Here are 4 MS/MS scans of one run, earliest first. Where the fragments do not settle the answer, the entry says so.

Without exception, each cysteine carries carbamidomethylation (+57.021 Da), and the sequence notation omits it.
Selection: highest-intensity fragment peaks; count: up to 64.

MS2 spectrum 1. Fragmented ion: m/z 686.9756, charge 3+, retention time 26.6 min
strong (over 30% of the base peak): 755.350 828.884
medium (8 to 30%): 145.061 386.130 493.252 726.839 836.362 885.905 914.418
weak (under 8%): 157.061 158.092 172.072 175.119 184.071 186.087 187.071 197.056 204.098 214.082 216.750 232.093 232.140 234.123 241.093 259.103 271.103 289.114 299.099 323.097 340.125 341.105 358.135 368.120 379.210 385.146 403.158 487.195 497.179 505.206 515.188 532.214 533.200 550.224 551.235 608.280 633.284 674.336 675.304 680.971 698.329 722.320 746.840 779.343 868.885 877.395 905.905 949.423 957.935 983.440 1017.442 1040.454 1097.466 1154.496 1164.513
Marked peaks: none
Putative IDs: no confident match

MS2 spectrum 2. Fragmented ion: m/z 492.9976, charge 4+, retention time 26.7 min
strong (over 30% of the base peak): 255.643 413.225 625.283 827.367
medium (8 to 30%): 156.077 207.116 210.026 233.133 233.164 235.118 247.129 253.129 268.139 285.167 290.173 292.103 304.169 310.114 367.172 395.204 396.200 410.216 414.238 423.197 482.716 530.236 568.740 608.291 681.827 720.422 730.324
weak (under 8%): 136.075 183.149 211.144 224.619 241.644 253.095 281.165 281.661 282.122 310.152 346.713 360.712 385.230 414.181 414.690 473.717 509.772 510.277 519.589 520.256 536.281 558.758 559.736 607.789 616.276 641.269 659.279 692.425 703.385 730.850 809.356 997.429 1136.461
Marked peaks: none
Putative IDs: unidentified

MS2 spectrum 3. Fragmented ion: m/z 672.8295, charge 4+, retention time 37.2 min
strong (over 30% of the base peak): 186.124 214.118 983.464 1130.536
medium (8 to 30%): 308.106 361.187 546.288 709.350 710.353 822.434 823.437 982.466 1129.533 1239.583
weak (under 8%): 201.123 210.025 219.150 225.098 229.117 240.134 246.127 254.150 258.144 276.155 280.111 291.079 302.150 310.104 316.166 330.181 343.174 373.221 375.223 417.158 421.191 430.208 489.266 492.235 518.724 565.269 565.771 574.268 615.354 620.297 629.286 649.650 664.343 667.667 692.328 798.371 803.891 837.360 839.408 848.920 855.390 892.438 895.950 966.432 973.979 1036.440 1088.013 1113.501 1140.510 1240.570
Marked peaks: none
Putative IDs: no confident match

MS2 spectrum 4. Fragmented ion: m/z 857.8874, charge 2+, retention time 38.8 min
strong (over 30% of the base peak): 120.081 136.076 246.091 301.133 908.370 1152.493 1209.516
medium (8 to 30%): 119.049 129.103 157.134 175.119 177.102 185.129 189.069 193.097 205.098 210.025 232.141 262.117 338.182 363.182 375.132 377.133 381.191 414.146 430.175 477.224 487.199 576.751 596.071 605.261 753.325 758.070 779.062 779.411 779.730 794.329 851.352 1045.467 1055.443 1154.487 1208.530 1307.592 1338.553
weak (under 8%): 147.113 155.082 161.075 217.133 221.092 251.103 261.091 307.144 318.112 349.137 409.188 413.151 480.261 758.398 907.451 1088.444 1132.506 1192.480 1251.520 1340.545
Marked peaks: none
Putative IDs: no peptide assigned
A peptide near this m/z would explain some peaks: MGGMEGPFGGGMENMGR (2+, m/z 857.84): 175.119 (y1), 189.069 (b2), 232.141 (y2), 246.091 (b3), 363.182 (y3), 377.133 (b4), 477.224 (y4), 794.329 (y7), 851.352 (y8), 908.370 (y9), 1055.443 (y10), 1152.493 (y11), 1209.516 (y12), 1338.553 (y13)

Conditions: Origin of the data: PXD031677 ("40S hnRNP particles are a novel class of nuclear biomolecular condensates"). Sampled organism(s): Homo sapiens. Proteins were proteolysed with trypsin.